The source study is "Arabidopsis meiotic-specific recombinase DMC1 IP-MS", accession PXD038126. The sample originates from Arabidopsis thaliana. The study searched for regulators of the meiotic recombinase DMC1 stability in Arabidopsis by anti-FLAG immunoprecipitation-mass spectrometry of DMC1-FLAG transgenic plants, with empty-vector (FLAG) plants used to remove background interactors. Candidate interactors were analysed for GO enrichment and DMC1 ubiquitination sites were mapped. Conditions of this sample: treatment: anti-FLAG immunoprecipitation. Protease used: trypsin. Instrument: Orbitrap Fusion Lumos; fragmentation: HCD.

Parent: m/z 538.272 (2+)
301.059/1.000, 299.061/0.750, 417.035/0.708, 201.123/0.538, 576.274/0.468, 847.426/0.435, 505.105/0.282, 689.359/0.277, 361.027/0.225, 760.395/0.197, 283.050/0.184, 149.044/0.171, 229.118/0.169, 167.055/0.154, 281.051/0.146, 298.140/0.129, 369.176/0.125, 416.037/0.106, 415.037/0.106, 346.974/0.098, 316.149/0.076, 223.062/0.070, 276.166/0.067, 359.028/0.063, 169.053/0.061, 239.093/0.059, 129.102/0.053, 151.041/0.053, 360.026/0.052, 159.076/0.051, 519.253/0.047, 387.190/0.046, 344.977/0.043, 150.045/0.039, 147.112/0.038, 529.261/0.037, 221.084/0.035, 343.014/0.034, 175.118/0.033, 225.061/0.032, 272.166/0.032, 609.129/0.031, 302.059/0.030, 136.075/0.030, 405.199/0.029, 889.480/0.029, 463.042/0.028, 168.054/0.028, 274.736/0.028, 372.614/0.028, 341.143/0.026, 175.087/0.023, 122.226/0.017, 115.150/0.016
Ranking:
1) DLSALGNETR (confidence 0.99)
Modifications: none
Matched intensity: 35%
Bonds covered: 7 of 9
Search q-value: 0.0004
Residues whose order the peaks leave open: D1-L2, N7-E8
Peak annotations: y1 (175.118), a2 (201.123), b2 (229.118), y2 (276.166), b3-H2O (298.140), b3 (316.149), b4-H2O (369.176), b4 (387.190), y4 (519.253), precursor-H2O++ (529.261), y5 (576.274), y6 (689.359), y7 (760.395), y8 (847.426)